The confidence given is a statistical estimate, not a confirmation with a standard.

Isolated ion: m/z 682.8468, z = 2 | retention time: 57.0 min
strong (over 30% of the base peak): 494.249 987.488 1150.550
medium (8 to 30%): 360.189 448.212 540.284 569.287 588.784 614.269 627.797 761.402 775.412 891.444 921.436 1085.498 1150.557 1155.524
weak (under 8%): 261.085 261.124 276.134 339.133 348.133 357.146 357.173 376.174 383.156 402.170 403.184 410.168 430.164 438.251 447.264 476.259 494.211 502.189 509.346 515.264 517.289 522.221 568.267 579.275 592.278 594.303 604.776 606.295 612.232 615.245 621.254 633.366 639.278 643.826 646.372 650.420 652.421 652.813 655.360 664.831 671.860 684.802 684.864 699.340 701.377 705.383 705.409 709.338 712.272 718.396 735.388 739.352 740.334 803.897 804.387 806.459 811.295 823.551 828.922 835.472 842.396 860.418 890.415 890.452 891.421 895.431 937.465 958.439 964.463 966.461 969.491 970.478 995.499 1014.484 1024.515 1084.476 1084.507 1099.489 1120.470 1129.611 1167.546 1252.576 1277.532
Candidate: LTYPDGSWAINK (90%)
Modified residues: none | Elemental formula: C63H93N15O19 | Mass error: +1.3 ppm | Matched intensity: 36% | Backbone bonds with an ion: 5 of 11 | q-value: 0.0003 | Measured neutral mass: 1363.679 Da | Residues whose order the peaks leave open: L1-T2, S7-K12
Annotation: b_3-H2O = 360.189 | y_9(2+) = 494.249 | y_6 = 718.396 | y_7 = 775.412 | y_8 = 890.452 | y_9-H2O = 969.491 | y_9-NH3 = 970.478 | y_9 = 987.488 | y_10 = 1150.550

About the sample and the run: The sample analysed here came from Flavobacterium johnsoniae. Conditions of this sample: medium: CYE medium. Protease for the digest: trypsin. Instrument used: timsTOF Pro.